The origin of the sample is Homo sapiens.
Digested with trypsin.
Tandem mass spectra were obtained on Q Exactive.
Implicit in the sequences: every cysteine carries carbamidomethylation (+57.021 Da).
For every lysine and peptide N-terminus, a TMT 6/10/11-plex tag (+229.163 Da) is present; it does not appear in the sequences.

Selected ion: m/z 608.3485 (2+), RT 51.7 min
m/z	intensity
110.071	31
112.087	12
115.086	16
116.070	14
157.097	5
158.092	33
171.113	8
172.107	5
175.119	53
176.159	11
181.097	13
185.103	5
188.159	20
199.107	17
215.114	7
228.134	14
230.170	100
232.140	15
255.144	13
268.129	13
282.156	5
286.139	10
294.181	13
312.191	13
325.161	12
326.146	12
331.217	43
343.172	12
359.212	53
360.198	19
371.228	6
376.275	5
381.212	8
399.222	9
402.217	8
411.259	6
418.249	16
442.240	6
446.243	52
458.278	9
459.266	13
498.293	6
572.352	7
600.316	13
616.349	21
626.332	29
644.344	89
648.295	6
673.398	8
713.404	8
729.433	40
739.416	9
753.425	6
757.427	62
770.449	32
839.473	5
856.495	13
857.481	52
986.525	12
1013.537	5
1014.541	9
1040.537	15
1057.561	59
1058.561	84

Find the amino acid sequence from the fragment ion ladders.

With a charge of 2+, the precursor at m/z 608.3485 amounts to 1214.682 Da as a neutral molecule.

Start at 19.018 (water plus a proton) and follow the y series from the C-terminus:
y1 175.119: +156.101 = R
y2 232.140: +57.021 = G
y3 360.198: +128.058 = Q
y4 459.266: +99.068 = V
y5 572.352: +113.086 = L/I
y6 673.398: +101.046 = T
y7 770.449: +97.051 = P
y8 857.481: +87.032 = S
Mass difference, last y ion to MH+: 358.21 = E with the terminal +229.16

From the N-terminus, the b series, with one proton (1.007) as its origin:
b1 359.212: +358.205 = E with the terminal +229.16
b2 446.243: +87.031 = S
b4 644.344: +198.101 = a gap (could be P + T, in either order)
b5 757.427: +113.083 = L/I
b6 856.495: +99.068 = V
Going from the last b ion to the whole peptide (MH+ minus water): 341.18 = a stretch that the mass alone does not identify

So the match is ESPTIVQGR, and its mass works out to 1214.682 Da. The masses do not tell L from I, so that choice is not read from the ladders.

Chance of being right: 0.99
Identified fragments:
  175.119 y1
  232.140 y2
  360.198 y3
  459.266 y4
  572.352 y5
  673.398 y6
  770.449 y7
  857.481 y8
  359.212 b1
  446.243 b2
  644.344 b4
  757.427 b5
  856.495 b6
  158.092 y1-NH3
  215.114 y2-NH3
  343.172 y3-NH3
  442.240 y4-NH3
  753.425 y7-NH3
  839.473 y8-H2O
  626.332 b4-H2O
  739.416 b5-H2O
  331.217 a1
  418.249 a2
  616.349 a4
  729.433 a5
  171.113 int. PT-CO
  181.097 int. PT-H2O
  199.107 int. PT
  228.134 int. VQ
  268.129 int. SPT-H2O
  286.139 int. SPT
  294.181 int. PTI-H2O
  312.191 int. PTI
  399.222 int. SPTI
  411.259 int. PTIV
  112.087 imm. R-NH3
  230.170 tag ion